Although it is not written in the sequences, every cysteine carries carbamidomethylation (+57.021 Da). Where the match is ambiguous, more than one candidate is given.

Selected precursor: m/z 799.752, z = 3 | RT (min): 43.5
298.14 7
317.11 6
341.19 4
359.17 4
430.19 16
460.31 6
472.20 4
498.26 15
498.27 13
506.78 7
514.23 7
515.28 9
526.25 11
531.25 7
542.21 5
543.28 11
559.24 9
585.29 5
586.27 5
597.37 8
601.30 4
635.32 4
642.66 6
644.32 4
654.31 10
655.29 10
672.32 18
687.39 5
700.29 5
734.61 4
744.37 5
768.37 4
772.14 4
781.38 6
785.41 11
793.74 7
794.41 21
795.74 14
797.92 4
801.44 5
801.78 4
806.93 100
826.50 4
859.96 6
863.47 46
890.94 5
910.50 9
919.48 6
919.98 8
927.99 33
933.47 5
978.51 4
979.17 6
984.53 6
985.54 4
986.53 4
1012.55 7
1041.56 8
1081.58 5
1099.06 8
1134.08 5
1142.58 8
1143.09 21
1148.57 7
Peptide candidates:
1. ISDNLELPIENFWQTHVTLK: very strong
Calculated monoisotopic mass: 2396.2376 Da
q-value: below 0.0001
Measured neutral mass: 2396.234 Da
Order not shown by the fragments: P8-F12, W13-T15, V17-K20
Annotation:
- 298.14: b3-H2O+
- 317.11: internal SDN
- 430.19: b4+
- 460.31: y4+
- 498.27: y8-NH3++
- 506.78: y8++
- 515.28: a5+
- 526.25: b5-NH3+
- 543.28: b5+
- 597.37: y5+
- 601.30: internal PIENF
- 644.32: a6+
- 654.31: b6-H2O+
- 655.29: b6-NH3+
- 672.32: b6+
- 768.37: b7-NH3+
- 785.41: b7+
- 793.74: precursor-H2O+++
- 797.92: y13-H2O++
- 806.93: y13++
- 863.47: y14++
- 919.48: y15-NH3++
- 919.98: y15-NH3++ M+1
- 927.99: y15++
- 978.51: b9-NH3+
- 984.53: y16++
- 1012.55: y8+
- 1041.56: y17++
- 1099.06: y18++
- 1134.08: y19-NH3++
- 1142.58: y19++
- 1143.09: y19++ M+1

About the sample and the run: The sample was obtained from Flavobacterium sp. F52. Cleavage enzyme: trypsin. MS instrument: Orbitrap Fusion.